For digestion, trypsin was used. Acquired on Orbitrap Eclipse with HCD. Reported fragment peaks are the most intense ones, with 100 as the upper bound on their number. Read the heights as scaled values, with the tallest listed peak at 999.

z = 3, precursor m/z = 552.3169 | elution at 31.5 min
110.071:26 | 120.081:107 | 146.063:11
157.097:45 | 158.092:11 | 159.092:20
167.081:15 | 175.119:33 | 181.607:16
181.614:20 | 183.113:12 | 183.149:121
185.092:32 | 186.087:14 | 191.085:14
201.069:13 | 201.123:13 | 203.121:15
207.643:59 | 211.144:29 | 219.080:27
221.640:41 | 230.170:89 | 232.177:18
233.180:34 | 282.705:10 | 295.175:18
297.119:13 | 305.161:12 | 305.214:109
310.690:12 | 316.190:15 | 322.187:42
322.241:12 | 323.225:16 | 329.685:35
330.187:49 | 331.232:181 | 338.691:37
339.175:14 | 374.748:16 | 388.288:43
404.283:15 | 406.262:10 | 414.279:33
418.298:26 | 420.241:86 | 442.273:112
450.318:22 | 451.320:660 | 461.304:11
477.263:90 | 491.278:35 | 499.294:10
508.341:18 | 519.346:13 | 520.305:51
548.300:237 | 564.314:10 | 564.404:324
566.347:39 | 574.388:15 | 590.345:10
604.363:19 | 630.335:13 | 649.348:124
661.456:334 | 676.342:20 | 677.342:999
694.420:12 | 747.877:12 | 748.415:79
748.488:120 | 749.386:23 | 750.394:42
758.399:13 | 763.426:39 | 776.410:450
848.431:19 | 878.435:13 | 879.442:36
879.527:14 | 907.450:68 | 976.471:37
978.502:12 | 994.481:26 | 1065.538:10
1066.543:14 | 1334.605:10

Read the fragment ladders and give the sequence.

Charge 3+ and m/z 552.3169 put the neutral mass of the precursor at 1653.929 Da.

y ions: C-terminus first, starting mass water plus a proton (19.018):
y1 451.320: +432.302 = K(+304.21)
y2 564.404: +113.084 = L/I
y3 661.456: +97.052 = P
y4 748.488: +87.032 = S
y5 879.527: +131.039 = M
End of the y ladder to MH+: 775.41 = a gap, left open

Here is the b series, read from the N-terminus and starting from a proton (1.007):
b1 420.241: +419.234 = D with the terminal +304.21
b2 477.263: +57.022 = G
b3 548.300: +71.037 = A
b4 677.342: +129.042 = E
b5 776.410: +99.068 = V
b6 907.450: +131.040 = M
b7 994.481: +87.031 = S
MH+ - H2O - last b ion: 642.44 = a gap, left open

matched_peptide = [+304.2071]-DGAEVMSPLK[+304.2071]; calculated_mass = 1653.926 Da. The ladders do not distinguish L from I.

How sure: 0.99
Peaks accounted for:
451.320 → y1
564.404 → y2
282.705 → y2^2+
661.456 → y3
331.232 → y3^2+
748.488 → y4
374.748 → y4^2+
879.527 → y5
420.241 → b1
477.263 → b2
548.300 → b3
677.342 → b4
776.410 → b5
907.450 → b6
994.481 → b7
758.399 → b5-18
976.471 → b7-18
520.305 → a3
649.348 → a4
748.415 → a5
157.097 → internal SP-28
167.081 → internal SP-18
183.149 → internal PL-28
185.092 → internal SP
191.085 → internal MS-28
201.069 → internal MS-18
211.144 → internal PL
219.080 → internal MS
305.214 → whole tag